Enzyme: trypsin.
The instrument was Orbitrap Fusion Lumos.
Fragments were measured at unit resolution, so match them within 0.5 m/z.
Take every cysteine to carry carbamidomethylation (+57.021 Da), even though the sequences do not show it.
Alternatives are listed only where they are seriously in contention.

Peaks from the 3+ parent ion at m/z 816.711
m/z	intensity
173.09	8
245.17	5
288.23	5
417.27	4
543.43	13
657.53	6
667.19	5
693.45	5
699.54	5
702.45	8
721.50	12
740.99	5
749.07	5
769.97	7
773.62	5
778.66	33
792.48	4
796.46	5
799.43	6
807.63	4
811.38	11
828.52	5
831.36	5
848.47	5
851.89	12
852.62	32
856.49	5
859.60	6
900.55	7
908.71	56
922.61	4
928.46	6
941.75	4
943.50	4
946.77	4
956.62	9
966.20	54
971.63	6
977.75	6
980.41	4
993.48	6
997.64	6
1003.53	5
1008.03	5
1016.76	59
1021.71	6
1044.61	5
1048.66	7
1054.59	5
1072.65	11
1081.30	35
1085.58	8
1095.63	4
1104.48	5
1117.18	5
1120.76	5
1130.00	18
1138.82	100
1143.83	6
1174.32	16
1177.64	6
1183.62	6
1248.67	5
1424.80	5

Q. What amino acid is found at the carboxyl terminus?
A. Arginine, written R.

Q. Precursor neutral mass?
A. 2447.111 Da, obtained as 3 × (m/z − 1.00728).

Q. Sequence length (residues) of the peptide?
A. It contains 20 residues.

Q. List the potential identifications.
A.
1. TADETDLFNGALDRYNWQYR (near certain, 99%)

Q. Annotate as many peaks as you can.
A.
173.09	b2
288.23	b3
417.27	b4
543.43	y7^2
721.50	y11^2
778.66	y12^2
851.89	y13^2
908.71	y14^2
966.20	y15^2
1016.76	y16^2
1081.30	y17^2
1085.58	y7
1130.00	y18-NH3^2 or y18-H2O^2
1138.82	y18^2
1174.32	y19^2
1183.62	y8-NH3
1248.67	b12

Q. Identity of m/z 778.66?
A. m/z 778.66 is identified as y12^2, representing the last 12 residues (NGALDRYNWQYR), charge 2+.

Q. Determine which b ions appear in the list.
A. b2, b3, b4 and b12.

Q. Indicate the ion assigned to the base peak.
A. The signal at m/z 1138.82 is annotated y18^2: the last 18 residues (DETDLFNGALDRYNWQYR), charge 2+.

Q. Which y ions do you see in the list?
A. y7, y11, y12, y13, y14, y15, y16, y17, y18 and y19.